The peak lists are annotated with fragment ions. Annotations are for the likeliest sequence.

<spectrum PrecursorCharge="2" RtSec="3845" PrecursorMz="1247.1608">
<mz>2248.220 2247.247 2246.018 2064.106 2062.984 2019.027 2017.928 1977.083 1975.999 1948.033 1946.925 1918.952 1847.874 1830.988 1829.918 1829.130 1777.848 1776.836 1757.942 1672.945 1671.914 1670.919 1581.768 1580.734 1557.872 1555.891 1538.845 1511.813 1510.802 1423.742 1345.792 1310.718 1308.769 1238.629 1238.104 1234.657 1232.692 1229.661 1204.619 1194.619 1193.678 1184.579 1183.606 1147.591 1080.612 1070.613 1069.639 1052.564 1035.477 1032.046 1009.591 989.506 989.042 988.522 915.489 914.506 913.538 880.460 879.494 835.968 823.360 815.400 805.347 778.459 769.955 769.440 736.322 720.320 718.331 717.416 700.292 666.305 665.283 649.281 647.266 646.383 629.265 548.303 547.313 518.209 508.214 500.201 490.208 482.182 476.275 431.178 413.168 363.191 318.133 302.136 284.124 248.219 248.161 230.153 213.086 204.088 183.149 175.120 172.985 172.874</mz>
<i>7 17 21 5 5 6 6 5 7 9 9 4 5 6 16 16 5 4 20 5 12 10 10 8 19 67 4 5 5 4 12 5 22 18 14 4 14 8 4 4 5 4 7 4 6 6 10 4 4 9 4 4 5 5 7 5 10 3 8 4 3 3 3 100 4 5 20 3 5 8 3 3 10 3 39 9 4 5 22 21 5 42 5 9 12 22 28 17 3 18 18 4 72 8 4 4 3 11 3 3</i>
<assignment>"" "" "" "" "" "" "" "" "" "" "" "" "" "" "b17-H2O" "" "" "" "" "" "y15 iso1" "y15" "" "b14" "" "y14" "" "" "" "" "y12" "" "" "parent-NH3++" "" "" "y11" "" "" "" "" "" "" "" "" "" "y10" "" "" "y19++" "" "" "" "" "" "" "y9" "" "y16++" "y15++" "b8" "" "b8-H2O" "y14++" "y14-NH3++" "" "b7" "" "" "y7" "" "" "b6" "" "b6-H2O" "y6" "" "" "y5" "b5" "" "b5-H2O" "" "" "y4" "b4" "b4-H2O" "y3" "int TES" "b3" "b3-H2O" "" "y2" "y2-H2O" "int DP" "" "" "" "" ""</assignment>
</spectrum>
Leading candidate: (+27.99)-TATESFASDPILYRPVAVALDTK
How sure: fairly high, 90%
Not ruled out: n/a
Mods: formylation on the N-terminus | Chemical formula: C112H177N27O37 | Calculated mass: 2492.2799 Da | Mass error: +10.9 ppm | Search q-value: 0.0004 | From protein: Pyruvate kinase PKM (PKM, P14618) | Location: 93-115 | Neutral mass: 2492.307 Da | Order taken from the database: T1-T3, P10-I11, P15-V16, T22-K23

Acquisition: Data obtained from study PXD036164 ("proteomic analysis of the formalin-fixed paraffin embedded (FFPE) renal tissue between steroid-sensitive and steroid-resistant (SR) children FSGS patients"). Organism of origin: Homo sapiens. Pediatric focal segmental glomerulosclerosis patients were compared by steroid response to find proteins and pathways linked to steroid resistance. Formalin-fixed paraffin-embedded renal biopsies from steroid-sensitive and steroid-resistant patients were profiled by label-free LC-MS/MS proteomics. Recorded for this sample: material: kidney biopsy, formalin-fixed paraffin-embedded; clinical group: focal segmental glomerulosclerosis (children). Protease for the digest: trypsin. MS/MS on Q Exactive HF, fragmentation by HCD.